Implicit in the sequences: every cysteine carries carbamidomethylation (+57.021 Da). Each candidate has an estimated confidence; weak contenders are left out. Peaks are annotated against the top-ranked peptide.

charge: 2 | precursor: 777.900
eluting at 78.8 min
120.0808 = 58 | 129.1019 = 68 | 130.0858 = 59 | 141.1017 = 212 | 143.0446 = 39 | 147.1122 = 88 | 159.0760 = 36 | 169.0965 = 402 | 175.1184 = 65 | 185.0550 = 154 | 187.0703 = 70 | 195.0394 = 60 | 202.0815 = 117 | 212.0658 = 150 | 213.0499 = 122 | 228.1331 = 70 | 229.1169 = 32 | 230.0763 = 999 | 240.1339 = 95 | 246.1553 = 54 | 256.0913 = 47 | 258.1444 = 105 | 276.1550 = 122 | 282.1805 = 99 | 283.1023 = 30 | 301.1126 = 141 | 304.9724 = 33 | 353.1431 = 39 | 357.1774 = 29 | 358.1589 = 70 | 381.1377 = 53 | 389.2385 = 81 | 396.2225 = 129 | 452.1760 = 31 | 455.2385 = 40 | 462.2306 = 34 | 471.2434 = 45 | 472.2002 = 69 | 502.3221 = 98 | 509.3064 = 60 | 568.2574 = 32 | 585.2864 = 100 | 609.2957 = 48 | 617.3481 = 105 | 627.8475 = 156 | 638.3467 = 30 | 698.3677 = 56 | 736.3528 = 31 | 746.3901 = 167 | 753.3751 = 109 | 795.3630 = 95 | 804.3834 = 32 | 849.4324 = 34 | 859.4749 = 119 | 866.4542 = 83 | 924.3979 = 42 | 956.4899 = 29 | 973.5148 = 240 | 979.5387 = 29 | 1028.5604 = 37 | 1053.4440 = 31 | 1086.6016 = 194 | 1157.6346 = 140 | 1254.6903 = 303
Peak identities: 147.1122 y1 +K, 276.1550 y2 +E, 389.2385 y3 +I, 502.3221 y4 +L, 617.3481 y5 +D, 746.3901 y6 +E, 859.4749 y7 +I, 973.5148 y8 +N, 1086.6016 y9 +L, 1157.6346 y10 +A, 1254.6903 y11 +P, 627.8475 y11^2, 230.0763 b2 +DN, 301.1126 b3 +A, 129.1019 y1-H2O, 130.0858 y1-NH3, 258.1444 y2-H2O, 956.4899 y8-NH3, 212.0658 b2-H2O, 213.0499 b2-NH3, 283.1023 b3-H2O, 381.1377 b4-NH3, 452.1760 b5-NH3, 202.0815 a2, 141.1017 internal-AP-CO, 169.0965 internal-AP, 228.1331 internal-LN, 229.1169 internal-DL, 240.1339 internal-APA, 282.1805 internal-PAL, 357.1774 internal-NIE, 358.1589 internal-IED, 396.2225 internal-PALN, 471.2434 internal-IEDL, 472.2002 internal-NIED, 509.3064 internal-PALNI, 638.3467 internal-PALNIE
Leading candidate: DNAPALNIEDLIEK (prob. 0.99)
Mods: none; Chemical formula: C67H111N17O25; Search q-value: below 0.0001; From protein: Protein CIP2A (Cip2a, Q8BWY9); Position in protein: 592-605; Order not fixed by the main ion series: D1-N2
Looks chimeric with: AFVHWYVGEGMEEGEFSEAR, 3+, precursor 777.34. Ions: 175.1184 y1, 246.1553 y2, 455.2385 b4, 462.2306 y4, 609.2957 y5, 795.3630 y7, 804.3834 b6, 924.3979 y8, 1053.4440 y9

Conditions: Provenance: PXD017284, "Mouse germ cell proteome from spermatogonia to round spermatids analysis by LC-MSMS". The sample was taken from Mus musculus. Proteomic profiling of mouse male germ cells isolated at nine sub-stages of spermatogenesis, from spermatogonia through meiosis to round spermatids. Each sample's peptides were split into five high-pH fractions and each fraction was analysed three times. Sample conditions: material: male germ cells; fraction: fraction 1. The digestion used trypsin. Instrument = Q Exactive HF; fragmentation = HCD.